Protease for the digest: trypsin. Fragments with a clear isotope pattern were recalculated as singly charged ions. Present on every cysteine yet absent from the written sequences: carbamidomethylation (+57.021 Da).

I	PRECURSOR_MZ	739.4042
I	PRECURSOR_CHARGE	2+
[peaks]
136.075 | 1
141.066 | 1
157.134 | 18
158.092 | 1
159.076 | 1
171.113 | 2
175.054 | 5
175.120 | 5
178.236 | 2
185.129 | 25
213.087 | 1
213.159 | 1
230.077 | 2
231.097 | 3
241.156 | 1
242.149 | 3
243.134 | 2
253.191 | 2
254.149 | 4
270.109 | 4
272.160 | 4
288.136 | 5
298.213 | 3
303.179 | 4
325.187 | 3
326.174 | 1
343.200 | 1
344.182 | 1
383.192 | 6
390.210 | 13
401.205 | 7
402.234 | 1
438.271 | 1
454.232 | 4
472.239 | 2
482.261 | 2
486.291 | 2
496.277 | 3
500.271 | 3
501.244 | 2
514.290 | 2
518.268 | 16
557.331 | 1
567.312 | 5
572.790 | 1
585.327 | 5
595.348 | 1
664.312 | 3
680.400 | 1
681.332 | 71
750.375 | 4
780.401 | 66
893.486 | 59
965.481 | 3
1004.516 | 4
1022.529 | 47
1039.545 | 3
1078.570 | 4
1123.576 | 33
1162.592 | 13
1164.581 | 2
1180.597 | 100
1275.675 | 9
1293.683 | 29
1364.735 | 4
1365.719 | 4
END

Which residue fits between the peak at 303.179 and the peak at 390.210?
Observed 87.031, residue mass 87.032, matched to serine (S).

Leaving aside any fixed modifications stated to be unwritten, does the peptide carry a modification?
No, none.

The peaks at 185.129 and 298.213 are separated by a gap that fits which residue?
The spacing comes out at 113.084. That corresponds to leucine or isoleucine (L/I), residue mass 113.084.

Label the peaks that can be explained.
mz,ion
136.075,Imm-Y
141.066,internal GT-H2O
157.134,a2+
158.092,y1-NH3+
159.076,internal GT
171.113,internal LG
175.120,y1+
185.129,b2+
213.087,internal TE-H2O
213.159,internal LV
231.097,internal TE
242.149,internal ALG
243.134,internal EL
254.149,internal LGT-H2O
272.160,internal LGT
298.213,b3+
303.179,y3+
326.174,internal TEL-H2O
343.200,internal ALGT
344.182,internal TEL
390.210,y4+
401.205,internal LGTE
438.271,b5-H2O+
501.244,y5-NH3+
518.268,y5+
557.331,a6+
567.312,b6-H2O+
585.327,b6+
664.312,y6-NH3+
680.400,b7-H2O+
681.332,y6+
780.401,y7+
893.486,y8+
1004.516,y9-H2O+
1022.529,y9+
1123.576,y10+
1162.592,y11-H2O+
1180.597,y11+
1275.675,y12-H2O+
1293.683,y12+

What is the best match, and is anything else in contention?
LALGTELVYQSGAR (prob. 0.99)

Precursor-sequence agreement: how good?
The calculated m/z is 739.4041, so the error is +0.1 ppm.

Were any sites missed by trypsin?
There are none.